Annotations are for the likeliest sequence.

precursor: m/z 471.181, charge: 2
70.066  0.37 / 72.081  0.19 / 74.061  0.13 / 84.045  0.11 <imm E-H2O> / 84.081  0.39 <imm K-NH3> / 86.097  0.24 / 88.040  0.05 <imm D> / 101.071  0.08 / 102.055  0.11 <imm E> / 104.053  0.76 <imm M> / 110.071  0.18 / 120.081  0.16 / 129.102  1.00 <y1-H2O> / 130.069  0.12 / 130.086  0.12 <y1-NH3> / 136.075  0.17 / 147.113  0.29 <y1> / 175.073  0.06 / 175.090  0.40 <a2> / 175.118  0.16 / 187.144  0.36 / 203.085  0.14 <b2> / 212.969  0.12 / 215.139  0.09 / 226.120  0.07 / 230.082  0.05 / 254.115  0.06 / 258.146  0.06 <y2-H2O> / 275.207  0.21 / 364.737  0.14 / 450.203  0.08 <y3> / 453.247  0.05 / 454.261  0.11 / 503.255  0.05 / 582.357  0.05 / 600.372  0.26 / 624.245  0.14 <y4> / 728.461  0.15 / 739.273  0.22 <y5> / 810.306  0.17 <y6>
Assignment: MADC(pam)C(pam)EK, very high
Mods: propionamide on C4 and propionamide on C5
Backbone bonds with an ion: 5 of 6
From protein: Albumin (ALB, P02769)
Residues: 111-117

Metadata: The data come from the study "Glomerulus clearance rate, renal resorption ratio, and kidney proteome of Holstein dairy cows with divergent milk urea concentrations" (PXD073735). The sample is from Bos taurus. Recorded for this sample: strain: German Holstein; material: kidney cortex and medulla; medium: total mixed ration, 15% crude protein. The digest was prepared with trypsin. Tandem mass spectra were obtained on Q Exactive HF.